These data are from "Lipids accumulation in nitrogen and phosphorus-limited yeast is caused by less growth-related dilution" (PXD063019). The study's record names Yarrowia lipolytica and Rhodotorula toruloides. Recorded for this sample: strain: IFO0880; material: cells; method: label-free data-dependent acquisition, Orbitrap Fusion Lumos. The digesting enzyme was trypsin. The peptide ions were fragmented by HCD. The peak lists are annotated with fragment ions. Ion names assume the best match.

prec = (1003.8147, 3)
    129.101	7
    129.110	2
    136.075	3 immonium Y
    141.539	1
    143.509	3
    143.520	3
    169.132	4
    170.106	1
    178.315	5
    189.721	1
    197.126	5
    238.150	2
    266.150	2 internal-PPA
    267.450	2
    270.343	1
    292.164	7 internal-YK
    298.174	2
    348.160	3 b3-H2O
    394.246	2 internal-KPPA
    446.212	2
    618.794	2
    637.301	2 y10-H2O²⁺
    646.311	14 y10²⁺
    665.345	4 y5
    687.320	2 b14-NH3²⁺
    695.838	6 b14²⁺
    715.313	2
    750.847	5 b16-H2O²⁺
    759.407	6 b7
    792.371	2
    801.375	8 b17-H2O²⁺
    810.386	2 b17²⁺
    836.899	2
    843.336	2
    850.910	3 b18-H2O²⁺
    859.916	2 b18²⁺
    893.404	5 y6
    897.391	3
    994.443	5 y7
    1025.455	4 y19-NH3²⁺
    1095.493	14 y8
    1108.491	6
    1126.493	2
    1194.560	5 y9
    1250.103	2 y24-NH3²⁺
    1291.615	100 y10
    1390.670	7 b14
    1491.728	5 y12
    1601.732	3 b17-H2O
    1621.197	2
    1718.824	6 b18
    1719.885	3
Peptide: TTYKPPAPSSSSADGATVPVTTC(nem)PVYMR
ID confidence: 90%
Also possible: none found
Modifications: N-ethylmaleimide on C23; Theoretical neutral mass: 3008.4260 Da; Explained intensity: 77%; Bond coverage: 10 of 27; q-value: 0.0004; Observed mass: 3008.422 Da; Residues the ladder does not order: T1-A7, P8-D14, G15-A16, P24-R28